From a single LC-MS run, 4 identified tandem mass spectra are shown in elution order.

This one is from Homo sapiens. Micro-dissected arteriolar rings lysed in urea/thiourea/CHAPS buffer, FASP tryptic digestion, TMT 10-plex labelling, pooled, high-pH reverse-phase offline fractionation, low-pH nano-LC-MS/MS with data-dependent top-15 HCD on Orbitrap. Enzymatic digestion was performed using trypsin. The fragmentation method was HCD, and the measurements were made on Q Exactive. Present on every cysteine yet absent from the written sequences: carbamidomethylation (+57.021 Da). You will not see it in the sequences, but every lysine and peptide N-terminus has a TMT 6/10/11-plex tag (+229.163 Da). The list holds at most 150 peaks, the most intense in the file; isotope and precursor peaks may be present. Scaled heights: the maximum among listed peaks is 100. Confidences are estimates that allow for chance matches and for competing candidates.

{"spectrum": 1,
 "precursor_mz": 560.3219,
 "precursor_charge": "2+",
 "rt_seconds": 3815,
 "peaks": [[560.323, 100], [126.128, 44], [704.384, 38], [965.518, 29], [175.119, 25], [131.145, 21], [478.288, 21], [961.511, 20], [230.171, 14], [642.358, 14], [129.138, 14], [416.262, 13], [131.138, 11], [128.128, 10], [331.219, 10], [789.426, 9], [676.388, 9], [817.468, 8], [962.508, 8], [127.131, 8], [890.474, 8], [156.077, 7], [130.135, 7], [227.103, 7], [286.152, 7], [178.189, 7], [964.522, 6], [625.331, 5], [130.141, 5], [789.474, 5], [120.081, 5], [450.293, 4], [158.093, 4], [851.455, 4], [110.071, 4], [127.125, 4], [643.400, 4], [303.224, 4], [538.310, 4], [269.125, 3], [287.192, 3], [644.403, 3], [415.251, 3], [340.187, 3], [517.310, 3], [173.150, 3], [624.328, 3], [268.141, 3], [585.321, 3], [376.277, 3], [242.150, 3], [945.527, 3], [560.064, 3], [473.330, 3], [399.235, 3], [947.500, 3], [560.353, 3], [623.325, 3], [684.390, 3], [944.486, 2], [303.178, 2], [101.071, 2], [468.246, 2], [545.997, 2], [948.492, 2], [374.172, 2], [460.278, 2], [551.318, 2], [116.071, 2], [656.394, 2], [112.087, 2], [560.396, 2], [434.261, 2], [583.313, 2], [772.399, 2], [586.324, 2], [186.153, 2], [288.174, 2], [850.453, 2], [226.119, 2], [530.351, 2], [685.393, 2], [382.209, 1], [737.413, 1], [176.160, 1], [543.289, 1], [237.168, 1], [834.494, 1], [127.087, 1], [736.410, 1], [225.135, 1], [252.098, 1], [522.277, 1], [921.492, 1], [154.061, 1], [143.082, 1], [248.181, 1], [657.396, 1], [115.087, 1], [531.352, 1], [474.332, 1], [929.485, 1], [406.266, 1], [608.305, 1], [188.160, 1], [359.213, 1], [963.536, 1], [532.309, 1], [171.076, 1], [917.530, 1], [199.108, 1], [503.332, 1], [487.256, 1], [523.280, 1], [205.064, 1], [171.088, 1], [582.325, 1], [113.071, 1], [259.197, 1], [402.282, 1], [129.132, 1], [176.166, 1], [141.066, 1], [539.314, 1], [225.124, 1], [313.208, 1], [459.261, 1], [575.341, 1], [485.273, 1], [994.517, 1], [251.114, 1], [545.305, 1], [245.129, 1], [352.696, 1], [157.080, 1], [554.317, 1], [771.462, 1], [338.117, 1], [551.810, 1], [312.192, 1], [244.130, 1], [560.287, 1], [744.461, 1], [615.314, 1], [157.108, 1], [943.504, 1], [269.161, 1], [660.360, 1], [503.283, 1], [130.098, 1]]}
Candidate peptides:
#1 TFPEIQR, probability 0.95
Theoretical neutral mass: 1118.6287 Da | Mass error: +0.5 ppm | Explained intensity: 67% | Observed mass: 1118.629 Da | Residues the ladder does not order: none
What each peak is: [(101.071, "imm. Q"), (112.087, "imm. R-NH3"), (120.081, "imm. F"), (126.128, "tag reporter"), (127.125, "tag reporter"), (127.131, "tag reporter"), (128.128, "tag reporter"), (129.132, "tag reporter"), (129.138, "tag reporter"), (130.135, "tag reporter"), (130.141, "tag reporter"), (131.138, "tag reporter"), (131.145, "tag reporter"), (157.108, "y1-H2O"), (158.093, "y1-NH3"), (175.119, "y1"), (199.108, "PE-CO internal"), (227.103, "PE internal"), (230.171, "tag ion"), (242.150, "IQ internal"), (245.129, "FP internal"), (286.152, "y2-NH3"), (303.178, "y2"), (303.224, "a1"), (331.219, "b1"), (340.187, "PEI internal"), (374.172, "FPE internal"), (399.235, "y3-NH3"), (416.262, "y3"), (450.293, "a2"), (460.278, "b2-H2O"), (468.246, "PEIQ internal"), (478.288, "b2"), (487.256, "FPEI internal"), (545.305, "y4"), (551.318, "precursor-H2O²⁺"), (551.810, "precursor-NH3²⁺"), (560.323, "precursor²⁺"), (575.341, "b3"), (625.331, "y5-NH3"), (642.358, "y5"), (676.388, "a4"), (704.384, "b4"), (772.399, "y6-NH3"), (789.426, "y6"), (789.474, "a5"), (817.468, "b5"), (917.530, "a6"), (945.527, "b6")]

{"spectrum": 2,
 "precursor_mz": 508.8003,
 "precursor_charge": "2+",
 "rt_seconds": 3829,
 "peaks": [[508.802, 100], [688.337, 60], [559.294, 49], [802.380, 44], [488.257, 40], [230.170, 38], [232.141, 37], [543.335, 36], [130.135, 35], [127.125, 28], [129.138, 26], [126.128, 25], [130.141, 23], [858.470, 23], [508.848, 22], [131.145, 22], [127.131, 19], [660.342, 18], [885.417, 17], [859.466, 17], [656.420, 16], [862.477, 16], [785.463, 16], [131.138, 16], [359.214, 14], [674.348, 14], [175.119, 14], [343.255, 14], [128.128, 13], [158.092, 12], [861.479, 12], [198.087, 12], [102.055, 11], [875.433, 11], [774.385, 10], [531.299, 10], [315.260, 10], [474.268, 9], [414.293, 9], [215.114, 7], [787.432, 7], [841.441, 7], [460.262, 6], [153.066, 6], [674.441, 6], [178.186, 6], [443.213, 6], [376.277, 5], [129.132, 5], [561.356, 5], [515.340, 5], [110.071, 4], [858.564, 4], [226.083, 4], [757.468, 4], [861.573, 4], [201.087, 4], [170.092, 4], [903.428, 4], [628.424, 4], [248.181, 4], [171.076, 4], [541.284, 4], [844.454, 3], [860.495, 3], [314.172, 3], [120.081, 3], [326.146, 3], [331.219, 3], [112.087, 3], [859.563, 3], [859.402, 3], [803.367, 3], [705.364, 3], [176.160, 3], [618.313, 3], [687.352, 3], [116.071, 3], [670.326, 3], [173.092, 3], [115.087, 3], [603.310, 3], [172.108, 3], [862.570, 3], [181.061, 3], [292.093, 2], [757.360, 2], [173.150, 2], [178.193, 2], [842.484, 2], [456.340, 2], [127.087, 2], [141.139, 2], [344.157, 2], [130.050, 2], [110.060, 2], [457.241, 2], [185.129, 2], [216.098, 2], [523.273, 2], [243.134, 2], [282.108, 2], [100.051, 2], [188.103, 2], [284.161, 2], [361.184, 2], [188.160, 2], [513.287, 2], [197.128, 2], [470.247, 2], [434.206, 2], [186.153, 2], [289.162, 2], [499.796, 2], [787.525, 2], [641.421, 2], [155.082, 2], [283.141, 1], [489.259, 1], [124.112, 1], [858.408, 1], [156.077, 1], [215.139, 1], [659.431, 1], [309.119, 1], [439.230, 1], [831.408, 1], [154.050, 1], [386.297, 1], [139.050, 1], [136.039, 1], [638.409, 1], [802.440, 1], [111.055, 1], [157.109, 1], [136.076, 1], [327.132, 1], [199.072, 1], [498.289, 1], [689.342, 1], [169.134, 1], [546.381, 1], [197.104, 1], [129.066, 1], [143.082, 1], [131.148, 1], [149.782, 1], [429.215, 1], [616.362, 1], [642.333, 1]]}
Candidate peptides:
#1 LAELEGR, probability 0.85
#2 IAELEGR, probability 0.10
Leucine and isoleucine cannot be told apart here.
Theoretical neutral mass: 1015.5865 Da | Mass error: -0.4 ppm | Explained intensity: 50% | Observed mass: 1015.586 Da | Residues the ladder does not order: none
What each peak is (top candidate): [(102.055, "imm. E"), (112.087, "imm. R-NH3"), (126.128, "tag reporter"), (127.125, "tag reporter"), (127.131, "tag reporter"), (128.128, "tag reporter"), (129.132, "tag reporter"), (129.138, "tag reporter"), (130.135, "tag reporter"), (130.141, "tag reporter"), (131.138, "tag reporter"), (131.145, "tag reporter"), (131.148, "tag reporter"), (157.109, "y1-H2O"), (158.092, "y1-NH3"), (175.119, "y1"), (215.114, "y2-NH3"), (230.170, "tag ion"), (232.141, "y2"), (314.172, "AEL internal"), (315.260, "a1"), (343.255, "b1"), (344.157, "y3-NH3"), (361.184, "y3"), (386.297, "a2"), (414.293, "b2"), (443.213, "AELE internal"), (457.241, "y4-NH3"), (474.268, "y4"), (499.796, "precursor-H2O²⁺"), (508.802, "precursor²⁺"), (515.340, "a3"), (543.335, "b3"), (603.310, "y5"), (628.424, "a4"), (638.409, "b4-H2O"), (656.420, "b4"), (674.348, "y6"), (757.468, "a5"), (785.463, "b5"), (842.484, "b6")]

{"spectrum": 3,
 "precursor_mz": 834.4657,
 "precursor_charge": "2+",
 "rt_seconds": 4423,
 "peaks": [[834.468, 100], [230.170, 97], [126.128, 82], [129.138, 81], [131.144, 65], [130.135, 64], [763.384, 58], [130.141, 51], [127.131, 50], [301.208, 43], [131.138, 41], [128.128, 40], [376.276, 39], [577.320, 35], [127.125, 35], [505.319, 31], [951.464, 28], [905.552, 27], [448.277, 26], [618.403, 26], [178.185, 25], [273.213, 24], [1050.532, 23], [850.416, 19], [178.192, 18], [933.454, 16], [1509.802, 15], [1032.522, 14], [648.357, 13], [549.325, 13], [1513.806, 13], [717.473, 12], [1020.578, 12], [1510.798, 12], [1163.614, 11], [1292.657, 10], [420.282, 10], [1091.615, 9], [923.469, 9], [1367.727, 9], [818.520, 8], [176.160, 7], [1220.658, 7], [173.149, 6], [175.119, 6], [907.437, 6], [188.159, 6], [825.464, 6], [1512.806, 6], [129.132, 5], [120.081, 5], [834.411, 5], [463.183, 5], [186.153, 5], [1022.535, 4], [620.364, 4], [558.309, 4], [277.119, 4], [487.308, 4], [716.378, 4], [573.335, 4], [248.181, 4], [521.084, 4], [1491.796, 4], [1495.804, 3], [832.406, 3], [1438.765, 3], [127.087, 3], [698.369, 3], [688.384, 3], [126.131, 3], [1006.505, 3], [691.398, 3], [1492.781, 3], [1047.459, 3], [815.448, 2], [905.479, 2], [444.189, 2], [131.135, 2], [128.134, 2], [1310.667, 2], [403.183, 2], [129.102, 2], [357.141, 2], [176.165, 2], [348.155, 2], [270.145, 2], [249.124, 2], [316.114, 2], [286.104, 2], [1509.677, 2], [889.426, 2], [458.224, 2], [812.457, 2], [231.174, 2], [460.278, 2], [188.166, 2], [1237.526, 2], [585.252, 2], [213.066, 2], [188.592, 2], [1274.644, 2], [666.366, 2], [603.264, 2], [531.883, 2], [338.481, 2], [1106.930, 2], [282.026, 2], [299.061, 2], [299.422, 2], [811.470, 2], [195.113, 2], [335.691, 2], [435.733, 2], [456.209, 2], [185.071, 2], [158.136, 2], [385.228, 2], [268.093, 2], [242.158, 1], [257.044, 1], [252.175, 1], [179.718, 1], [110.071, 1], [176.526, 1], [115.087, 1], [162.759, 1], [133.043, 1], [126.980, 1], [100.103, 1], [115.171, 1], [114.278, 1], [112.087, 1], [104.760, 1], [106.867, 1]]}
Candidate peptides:
#1 AFEADSTVIEK, probability 0.99
Theoretical neutral mass: 1666.9183 Da | Mass error: -0.9 ppm | Explained intensity: 83% | Protein: Utrophin (UTRN, P46939) | Protein's organism: Homo sapiens | Observed mass: 1666.917 Da | Residues the ladder does not order: none
What each peak is: [(120.081, "imm. F"), (126.128, "tag reporter"), (126.131, "tag reporter"), (127.125, "tag reporter"), (127.131, "tag reporter"), (128.128, "tag reporter"), (128.134, "tag reporter"), (129.132, "tag reporter"), (129.138, "tag reporter"), (130.135, "tag reporter"), (130.141, "tag reporter"), (131.135, "tag reporter"), (131.138, "tag reporter"), (131.144, "tag reporter"), (230.170, "tag ion"), (231.174, "tag ion isotope"), (249.124, "FE-CO internal"), (273.213, "a1"), (277.119, "FE internal"), (301.208, "b1"), (316.114, "EAD internal"), (348.155, "FEA internal"), (376.276, "y1"), (403.183, "DSTV internal"), (420.282, "a2"), (448.277, "b2"), (463.183, "FEAD internal"), (487.308, "y2-H2O"), (505.319, "y2"), (549.325, "a3"), (577.320, "b3"), (618.403, "y3"), (620.364, "a4"), (648.357, "b4"), (717.473, "y4"), (763.384, "b5"), (818.520, "y5"), (825.464, "precursor-H2O²⁺"), (832.406, "b6-H2O"), (834.468, "precursor²⁺"), (850.416, "b6"), (905.552, "y6"), (923.469, "a7"), (933.454, "b7-H2O"), (951.464, "b7"), (1020.578, "y7"), (1022.535, "a8"), (1032.522, "b8-H2O"), (1050.532, "b8"), (1091.615, "y8"), (1163.614, "b9"), (1220.658, "y9"), (1274.644, "b10-H2O"), (1292.657, "b10"), (1367.727, "y10")]

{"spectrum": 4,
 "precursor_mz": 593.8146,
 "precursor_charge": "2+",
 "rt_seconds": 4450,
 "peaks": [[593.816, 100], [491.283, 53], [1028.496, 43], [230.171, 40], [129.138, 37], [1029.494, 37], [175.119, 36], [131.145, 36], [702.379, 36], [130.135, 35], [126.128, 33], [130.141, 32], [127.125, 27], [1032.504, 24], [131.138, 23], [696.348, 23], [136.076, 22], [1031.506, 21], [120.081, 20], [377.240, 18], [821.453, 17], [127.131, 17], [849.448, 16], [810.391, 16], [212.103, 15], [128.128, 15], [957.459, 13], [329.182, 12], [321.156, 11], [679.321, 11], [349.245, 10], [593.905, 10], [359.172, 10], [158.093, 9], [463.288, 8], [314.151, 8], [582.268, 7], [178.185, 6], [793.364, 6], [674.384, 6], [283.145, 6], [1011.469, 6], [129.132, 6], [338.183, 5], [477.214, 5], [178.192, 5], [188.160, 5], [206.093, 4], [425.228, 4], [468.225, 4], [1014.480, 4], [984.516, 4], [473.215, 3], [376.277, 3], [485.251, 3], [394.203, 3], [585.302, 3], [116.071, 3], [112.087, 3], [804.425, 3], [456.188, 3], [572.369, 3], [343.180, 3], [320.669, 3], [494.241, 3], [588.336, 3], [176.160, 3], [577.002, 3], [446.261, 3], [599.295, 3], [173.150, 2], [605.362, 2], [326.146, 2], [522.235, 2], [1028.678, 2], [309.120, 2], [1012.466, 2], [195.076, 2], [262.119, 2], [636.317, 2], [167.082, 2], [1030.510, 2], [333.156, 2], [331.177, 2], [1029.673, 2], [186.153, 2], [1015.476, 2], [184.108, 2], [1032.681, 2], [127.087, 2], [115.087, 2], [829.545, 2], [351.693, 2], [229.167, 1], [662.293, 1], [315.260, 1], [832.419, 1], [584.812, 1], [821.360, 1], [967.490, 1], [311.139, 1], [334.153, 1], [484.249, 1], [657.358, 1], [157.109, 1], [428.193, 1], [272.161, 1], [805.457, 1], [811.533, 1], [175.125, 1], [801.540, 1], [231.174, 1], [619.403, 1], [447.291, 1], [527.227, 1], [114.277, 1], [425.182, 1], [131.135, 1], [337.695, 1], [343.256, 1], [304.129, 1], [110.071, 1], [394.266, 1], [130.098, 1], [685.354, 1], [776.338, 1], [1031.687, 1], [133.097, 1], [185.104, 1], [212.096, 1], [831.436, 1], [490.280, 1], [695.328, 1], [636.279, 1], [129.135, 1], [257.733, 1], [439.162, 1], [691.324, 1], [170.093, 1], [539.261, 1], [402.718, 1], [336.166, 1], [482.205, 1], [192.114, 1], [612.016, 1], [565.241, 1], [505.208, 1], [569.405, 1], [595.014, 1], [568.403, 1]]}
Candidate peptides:
#1 FNPNFYR, probability 0.99
Theoretical neutral mass: 1185.6134 Da | Mass error: +1.1 ppm | Explained intensity: 71% | Protein: Ubiquitin-conjugating enzyme E2 Z (UBE2Z, Q9H832) | Protein's organism: Homo sapiens | Observed mass: 1185.615 Da | Residues the ladder does not order: none
What each peak is: [(112.087, "imm. R-NH3"), (120.081, "imm. F"), (126.128, "tag reporter"), (127.125, "tag reporter"), (127.131, "tag reporter"), (128.128, "tag reporter"), (129.132, "tag reporter"), (129.135, "tag reporter"), (129.138, "tag reporter"), (130.135, "tag reporter"), (130.141, "tag reporter"), (131.135, "tag reporter"), (131.138, "tag reporter"), (131.145, "tag reporter"), (136.076, "imm. Y"), (157.109, "y1-H2O"), (158.093, "y1-NH3"), (175.119, "y1"), (184.108, "NP-CO internal"), (212.103, "NP internal"), (230.171, "tag ion"), (231.174, "tag ion isotope"), (262.119, "NF internal"), (283.145, "FY-CO internal"), (311.139, "FY internal"), (321.156, "y2-NH3"), (326.146, "NPN internal"), (338.183, "y2"), (349.245, "a1"), (359.172, "PNF internal"), (377.240, "b1"), (425.182, "NFY internal"), (463.288, "a2"), (468.225, "y3-NH3"), (473.215, "NPNF internal"), (485.251, "y3"), (491.283, "b2"), (522.235, "PNFY internal"), (582.268, "y4-NH3"), (584.812, "precursor-H2O²⁺"), (585.302, "precursor-NH3²⁺"), (588.336, "b3"), (593.816, "precursor²⁺"), (599.295, "y4"), (674.384, "a4"), (679.321, "y5-NH3"), (685.354, "b4-NH3"), (696.348, "y5"), (702.379, "b4"), (793.364, "y6-NH3"), (810.391, "y6"), (821.453, "a5"), (831.436, "b5-H2O"), (832.419, "b5-NH3"), (849.448, "b5")]